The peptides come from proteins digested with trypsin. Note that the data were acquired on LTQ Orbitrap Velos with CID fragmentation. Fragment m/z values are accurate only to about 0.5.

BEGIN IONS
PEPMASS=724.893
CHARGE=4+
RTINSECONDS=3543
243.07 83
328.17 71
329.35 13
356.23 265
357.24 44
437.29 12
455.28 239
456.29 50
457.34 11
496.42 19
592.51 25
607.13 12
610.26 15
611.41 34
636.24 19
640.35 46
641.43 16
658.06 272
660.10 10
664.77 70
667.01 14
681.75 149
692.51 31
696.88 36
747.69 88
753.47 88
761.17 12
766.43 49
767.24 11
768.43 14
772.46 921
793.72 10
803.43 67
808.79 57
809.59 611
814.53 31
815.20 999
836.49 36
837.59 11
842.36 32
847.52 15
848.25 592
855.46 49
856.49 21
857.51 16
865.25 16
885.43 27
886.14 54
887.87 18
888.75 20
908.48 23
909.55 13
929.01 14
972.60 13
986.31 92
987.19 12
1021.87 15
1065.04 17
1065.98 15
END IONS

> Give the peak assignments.
- y5, 611.41
- y15 2+, 986.31
- y15 3+, 658.06
- y16 3+ +A, 681.75
- y18 3+ +QS, 753.47
- y19 3+ +G, 772.46
- y20 3+ +Q, 815.20
- y21 3+ +V, 848.25
- b2 +[Acetyl]-AE, 243.07
- b3 +L, 356.23
- b4 +V, 455.28
- b6 +QG, 640.35
- b8 +QS, 855.46
- y6-H2O, 692.51
- b9-H2O, 908.48
- a3, 328.17
- b3 M+1, 357.24
- b4 M+1, 456.29
- b6 M+1, 641.43
- b8 M+1, 856.49
- b9-H2O M+1, 909.55

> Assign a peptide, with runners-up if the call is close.
  [Acetyl]-AELVQGQSAPVGLK[iTRAQ8plex]AEDFVDALHR, 99%

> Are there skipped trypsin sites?
1; cleavage was missed after K14.